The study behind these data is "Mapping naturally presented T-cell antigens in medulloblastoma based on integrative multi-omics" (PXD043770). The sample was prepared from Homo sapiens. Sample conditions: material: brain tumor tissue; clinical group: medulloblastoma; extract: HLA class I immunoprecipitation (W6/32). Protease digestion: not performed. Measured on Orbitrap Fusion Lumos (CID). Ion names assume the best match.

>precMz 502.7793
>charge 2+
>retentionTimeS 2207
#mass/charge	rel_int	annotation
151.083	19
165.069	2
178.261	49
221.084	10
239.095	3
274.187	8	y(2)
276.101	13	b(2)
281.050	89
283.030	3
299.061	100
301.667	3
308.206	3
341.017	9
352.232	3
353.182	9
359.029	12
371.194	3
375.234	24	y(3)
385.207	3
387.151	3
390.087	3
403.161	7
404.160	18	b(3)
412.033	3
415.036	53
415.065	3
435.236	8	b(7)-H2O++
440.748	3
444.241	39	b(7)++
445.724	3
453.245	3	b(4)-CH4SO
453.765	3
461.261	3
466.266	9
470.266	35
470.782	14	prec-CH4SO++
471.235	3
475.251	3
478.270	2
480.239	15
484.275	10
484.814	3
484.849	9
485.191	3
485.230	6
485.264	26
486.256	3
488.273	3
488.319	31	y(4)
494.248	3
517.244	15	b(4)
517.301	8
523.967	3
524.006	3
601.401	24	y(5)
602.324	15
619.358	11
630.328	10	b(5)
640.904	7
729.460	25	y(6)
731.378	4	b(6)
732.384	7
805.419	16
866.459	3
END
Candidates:
1. M(+15.99)QQILTRV (99%)
PTMs: oxidation on M1
Monoisotopic mass: 1003.5485 Da
Mass error: -4.4 ppm
From protein: Nucleolar GTP-binding protein 2 (GNL2, Q13823)
Protein positions: 522-529
Taxon: Homo sapiens
Observed mass: 1003.544 Da
Residues the ladder does not order: M1-Q2